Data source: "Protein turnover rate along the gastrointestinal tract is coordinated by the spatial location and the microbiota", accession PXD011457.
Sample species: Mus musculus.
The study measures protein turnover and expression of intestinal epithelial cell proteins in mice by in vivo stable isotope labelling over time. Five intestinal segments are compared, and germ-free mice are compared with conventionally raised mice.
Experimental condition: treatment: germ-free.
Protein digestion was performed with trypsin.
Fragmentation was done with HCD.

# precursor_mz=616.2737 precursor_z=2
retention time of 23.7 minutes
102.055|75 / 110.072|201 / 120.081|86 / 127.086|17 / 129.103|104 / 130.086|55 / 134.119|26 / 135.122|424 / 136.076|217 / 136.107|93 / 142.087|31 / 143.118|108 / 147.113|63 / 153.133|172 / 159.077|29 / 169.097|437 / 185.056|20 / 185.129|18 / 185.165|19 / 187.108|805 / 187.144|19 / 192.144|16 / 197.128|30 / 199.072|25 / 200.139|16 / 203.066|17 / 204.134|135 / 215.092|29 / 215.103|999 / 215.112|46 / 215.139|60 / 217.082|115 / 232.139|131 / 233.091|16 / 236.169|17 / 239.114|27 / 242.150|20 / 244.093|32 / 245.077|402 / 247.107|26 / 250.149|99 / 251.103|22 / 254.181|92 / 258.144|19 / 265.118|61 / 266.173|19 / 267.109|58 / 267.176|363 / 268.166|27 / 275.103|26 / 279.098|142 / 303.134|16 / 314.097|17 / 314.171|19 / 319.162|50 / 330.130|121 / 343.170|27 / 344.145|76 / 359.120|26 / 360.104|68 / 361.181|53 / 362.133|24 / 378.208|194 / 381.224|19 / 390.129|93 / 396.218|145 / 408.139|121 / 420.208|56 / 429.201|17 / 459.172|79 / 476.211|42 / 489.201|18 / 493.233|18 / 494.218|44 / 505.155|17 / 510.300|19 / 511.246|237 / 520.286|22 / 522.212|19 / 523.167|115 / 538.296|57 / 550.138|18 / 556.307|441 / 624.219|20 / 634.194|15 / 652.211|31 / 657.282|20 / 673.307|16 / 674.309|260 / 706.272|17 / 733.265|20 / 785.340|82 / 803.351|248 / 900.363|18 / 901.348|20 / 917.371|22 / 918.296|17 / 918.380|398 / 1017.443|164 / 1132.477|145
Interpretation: VDVDEYDENK[Label:13C(6)]
Est. probability: 99%
Also possible: -
PTMs: a heavy SILAC label on K10
Calculated monoisotopic mass: 1230.5348 Da
Bond coverage: 9 of 9
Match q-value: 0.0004
Species: Mus musculus
Neutral mass: 1230.533 Da
Order taken from the database: none
Peak labels: 102.055 [imm. E], 135.122 [y1-18], 136.076 [imm. Y], 136.107 [y1-17], 153.133 [y1], 187.108 [a2], 215.103 [b2], 217.082 [int DE-28], 244.093 [int EN], 245.077 [int DE], 250.149 [y2-17], 251.103 [int YD-28], 267.176 [y2], 279.098 [int YD], 314.171 [b3], 330.130 [int DVD], 344.145 [int VDE], 359.120 [int DEN], 378.208 [y3-18], 390.129 [int DEY-18], 396.218 [y3], 408.139 [int DEY], 429.201 [b4], 459.172 [int DVDE], 493.233 [y4-18], 494.218 [y4-17], 511.246 [y4], 523.167 [int DEYD], 657.282 [y5-17], 674.309 [y5], 785.340 [y6-18], 803.351 [y6], 900.363 [y7-18], 901.348 [y7-17], 918.380 [y7], 1017.443 [y8], 1132.477 [y9]